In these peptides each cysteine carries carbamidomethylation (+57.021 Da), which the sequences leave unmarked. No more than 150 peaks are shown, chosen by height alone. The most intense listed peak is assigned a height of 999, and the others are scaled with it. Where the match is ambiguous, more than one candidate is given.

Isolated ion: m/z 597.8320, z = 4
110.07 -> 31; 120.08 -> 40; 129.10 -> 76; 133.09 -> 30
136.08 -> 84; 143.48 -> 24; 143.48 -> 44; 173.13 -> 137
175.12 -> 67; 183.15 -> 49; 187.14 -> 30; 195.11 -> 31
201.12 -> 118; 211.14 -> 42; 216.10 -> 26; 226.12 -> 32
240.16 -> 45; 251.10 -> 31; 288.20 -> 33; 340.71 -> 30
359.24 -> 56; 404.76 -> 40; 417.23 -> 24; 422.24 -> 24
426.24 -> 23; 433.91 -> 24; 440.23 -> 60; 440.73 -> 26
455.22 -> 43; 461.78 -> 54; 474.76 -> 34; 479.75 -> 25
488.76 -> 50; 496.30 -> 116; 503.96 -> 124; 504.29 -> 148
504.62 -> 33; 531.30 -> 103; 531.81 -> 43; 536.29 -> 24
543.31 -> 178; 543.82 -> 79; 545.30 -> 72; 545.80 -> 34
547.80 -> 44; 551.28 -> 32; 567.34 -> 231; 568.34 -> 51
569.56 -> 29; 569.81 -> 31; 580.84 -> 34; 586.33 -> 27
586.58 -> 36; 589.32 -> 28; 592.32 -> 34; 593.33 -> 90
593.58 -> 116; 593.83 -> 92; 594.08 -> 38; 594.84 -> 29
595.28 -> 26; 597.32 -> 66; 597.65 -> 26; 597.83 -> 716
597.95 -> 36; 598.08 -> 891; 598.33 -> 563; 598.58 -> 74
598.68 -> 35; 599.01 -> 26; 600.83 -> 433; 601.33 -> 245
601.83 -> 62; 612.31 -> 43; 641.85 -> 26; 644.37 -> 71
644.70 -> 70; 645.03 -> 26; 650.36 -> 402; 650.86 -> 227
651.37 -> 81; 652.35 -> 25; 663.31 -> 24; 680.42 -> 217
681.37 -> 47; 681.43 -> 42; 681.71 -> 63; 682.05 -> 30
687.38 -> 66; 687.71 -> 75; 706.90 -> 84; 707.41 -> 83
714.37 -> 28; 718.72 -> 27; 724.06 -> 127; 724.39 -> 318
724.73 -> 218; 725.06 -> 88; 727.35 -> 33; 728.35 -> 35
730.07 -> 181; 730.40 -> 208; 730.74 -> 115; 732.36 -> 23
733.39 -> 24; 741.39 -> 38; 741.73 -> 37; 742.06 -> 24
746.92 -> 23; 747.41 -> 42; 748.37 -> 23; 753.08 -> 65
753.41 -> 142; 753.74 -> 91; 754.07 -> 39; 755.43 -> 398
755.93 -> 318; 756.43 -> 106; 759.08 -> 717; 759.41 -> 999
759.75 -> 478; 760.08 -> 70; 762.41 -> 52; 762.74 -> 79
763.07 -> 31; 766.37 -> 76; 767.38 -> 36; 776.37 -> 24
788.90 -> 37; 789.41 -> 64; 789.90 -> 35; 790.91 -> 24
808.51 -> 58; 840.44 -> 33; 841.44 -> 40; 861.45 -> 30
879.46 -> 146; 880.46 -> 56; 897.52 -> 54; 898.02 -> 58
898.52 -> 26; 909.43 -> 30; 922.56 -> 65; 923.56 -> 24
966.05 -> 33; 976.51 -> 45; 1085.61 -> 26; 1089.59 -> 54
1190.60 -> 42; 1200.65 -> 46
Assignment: KLSQEHK(+27.99)PLVDYNKLAHALR (moderate) / KLS(+27.99)QEHKPLVDYNKLAHALR (very low)
The peaks do not settle the modification site.
Precursor neutral mass: 2387.299 Da
Peak annotations (top candidate): parent++++ isotope (598.08), parent++++ (597.83), parent++++ 2nd isotope (598.33), y10++ (600.83), y11++ (650.36), y13++ (755.43), y13++ isotope (755.93), y10++ isotope (601.33), y5 (567.34), y11++ isotope (650.86), y6 (680.42), y9++ (543.31), internal HK(+27.99)PL (504.29), internal LS-CO (173.13), y13+++ (503.96), internal LS (201.12), parent-NH3++++ (593.58), y4 (496.30), y13++ 2nd isotope (756.43), parent-NH3++++ isotope (593.83), parent-H2O++++ (593.33), imm. Y (136.08), y12++ (706.90), y12++ isotope (707.41), y11++ 2nd isotope (651.37), y9++ isotope (543.82), parent++++ 3rd isotope (598.58), b9++ (545.30), y1 (175.12), y8 (922.56), y10++ 2nd isotope (601.83), y7 (808.51), y3 (359.24), y8++ (461.78), y5 isotope (568.34), internal PL-CO (183.15), y10 (1200.65), b8 (976.51), internal PL (211.14), y6 isotope (681.43), y7++ (404.76), parent-NH3++++ 2nd isotope (594.08), y10-NH3++ (592.32), b9++ isotope (545.80), y2 (288.20), imm. H (110.07), y6++ (340.71), b7-H2O (861.45), internal SQ (216.10), y9 (1085.61), y11-NH3++ (641.85), b8-H2O++ (479.75), b9-H2O++ (536.29), y8 isotope (923.56), y11+++ (433.91), y13-NH3++ (746.92)

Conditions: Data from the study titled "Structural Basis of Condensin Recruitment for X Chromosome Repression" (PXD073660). Organism(s): Caenorhabditis elegans. Recombinant proteins cross-linked with 0.5 mM BS3, cross-linked bands excised from SDS-PAGE, in-gel trypsin digest; Vanquish Neo with 50 cm µPAC Neo column, 60 min gradient; Orbitrap Ascend DDA, stepped HCD. Proteolysis: trypsin. Spectra from Orbitrap Ascend.